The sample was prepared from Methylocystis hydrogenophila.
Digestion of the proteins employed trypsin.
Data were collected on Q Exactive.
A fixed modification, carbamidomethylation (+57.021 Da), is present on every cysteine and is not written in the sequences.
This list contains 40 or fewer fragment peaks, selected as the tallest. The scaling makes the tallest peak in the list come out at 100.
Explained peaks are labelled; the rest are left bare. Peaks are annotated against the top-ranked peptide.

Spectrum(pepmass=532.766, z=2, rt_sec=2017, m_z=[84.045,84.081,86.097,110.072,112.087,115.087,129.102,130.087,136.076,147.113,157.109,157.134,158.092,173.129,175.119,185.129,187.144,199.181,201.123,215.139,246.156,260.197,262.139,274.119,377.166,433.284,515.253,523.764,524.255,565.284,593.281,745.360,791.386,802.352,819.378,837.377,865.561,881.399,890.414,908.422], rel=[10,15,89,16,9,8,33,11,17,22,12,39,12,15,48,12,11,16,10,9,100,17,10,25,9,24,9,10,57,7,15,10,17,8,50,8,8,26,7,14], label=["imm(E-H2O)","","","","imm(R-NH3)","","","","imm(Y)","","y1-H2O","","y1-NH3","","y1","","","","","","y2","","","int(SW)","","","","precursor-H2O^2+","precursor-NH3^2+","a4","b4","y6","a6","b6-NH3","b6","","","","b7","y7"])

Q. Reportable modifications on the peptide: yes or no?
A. No, nothing to report.

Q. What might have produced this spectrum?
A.
  RYSWPEAR [99%]

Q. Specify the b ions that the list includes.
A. b4, b6 and b7.